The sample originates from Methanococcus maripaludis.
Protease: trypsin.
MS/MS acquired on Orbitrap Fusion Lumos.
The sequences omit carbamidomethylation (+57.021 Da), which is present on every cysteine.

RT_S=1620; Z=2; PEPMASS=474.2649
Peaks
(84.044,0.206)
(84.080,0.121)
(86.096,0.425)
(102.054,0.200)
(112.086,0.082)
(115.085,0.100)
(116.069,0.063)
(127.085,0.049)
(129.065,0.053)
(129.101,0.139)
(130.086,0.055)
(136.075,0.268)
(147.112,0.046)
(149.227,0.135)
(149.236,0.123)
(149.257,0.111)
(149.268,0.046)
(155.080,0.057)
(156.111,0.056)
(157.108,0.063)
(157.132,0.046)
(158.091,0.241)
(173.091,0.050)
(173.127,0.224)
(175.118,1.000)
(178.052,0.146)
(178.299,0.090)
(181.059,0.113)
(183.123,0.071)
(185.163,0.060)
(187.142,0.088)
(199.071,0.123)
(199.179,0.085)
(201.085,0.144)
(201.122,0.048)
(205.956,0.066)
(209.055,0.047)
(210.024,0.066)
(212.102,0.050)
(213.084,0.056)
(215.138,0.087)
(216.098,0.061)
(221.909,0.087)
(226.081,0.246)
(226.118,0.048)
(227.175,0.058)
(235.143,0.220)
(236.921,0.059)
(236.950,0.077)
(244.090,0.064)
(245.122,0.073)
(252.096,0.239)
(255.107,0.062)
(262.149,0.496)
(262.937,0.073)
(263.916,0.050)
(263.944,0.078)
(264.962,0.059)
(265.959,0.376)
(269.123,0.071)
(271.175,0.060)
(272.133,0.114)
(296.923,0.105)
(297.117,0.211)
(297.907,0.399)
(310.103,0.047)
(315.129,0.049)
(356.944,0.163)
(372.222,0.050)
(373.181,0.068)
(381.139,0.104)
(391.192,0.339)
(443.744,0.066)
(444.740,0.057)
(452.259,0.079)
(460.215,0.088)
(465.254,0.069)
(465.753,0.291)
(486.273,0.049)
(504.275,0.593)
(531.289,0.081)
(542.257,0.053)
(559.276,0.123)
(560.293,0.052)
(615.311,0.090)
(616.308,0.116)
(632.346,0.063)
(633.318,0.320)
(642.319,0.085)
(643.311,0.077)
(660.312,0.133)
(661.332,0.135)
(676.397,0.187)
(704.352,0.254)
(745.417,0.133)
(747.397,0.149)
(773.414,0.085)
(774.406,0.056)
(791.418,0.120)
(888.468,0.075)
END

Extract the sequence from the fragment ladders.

Precursor (2+) at m/z 474.2649: neutral mass 946.515 Da.

In the y series, reading runs from the C-terminus and begins at water plus a proton (19.018):
y1 175.118: +156.100 = R
y? 676.397: +501.279 = a gap, left open
y? 791.418: +115.021 = D
Intact peptide (MH+) less the final y ion: 156.10 = R

With a proton (1.007) as the starting point, the b ladder from the N-terminus reads:
b2 272.133: +271.126 = a gap consistent with D + R
b3 373.181: +101.048 = T
b4 460.215: +87.034 = S
b5 559.276: +99.061 = V
b7 773.414: +214.138 = a gap consistent with L/I + T
Last b -> MH+ - H2O (whole peptide): 156.10 = R

So far the sequence reads RDTSV[214.138 Da]R, with masses in place of the unread parts.

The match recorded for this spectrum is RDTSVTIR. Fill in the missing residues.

214.138 = TI (calculated 214.132)
The whole peptide comes to 946.520 Da, against 946.515 measured.

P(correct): 99%
Interpreted peaks: 86.096 [L/I immonium] | 112.086 [R-NH3 immonium] | 157.108 [y1-H2O] | 158.091 [y1-NH3] | 175.118 [y1] | 255.107 [b2-NH3] | 271.175 [y2-NH3] | 272.133 [b2] | 372.222 [y3-NH3] | 373.181 [b3] | 460.215 [b4] | 465.254 [parent-H2O^2] | 465.753 [parent-NH3^2] | 531.289 [a5] | 542.257 [b5-NH3] | 559.276 [b5] | 642.319 [b6-H2O] | 643.311 [b6-NH3] | 676.397 [y6] | 745.417 [a7] | 773.414 [b7] | 774.406 [y7-NH3] | 791.418 [y7]
Apparently also in the isolation window: ENAELESR/2 at m/z 474.22, with 244.090 [b2] | 262.149 [y2] | 315.129 [b3] | 391.192 [y3] | 504.275 [y4] | 633.318 [y5] | 704.352 [y6]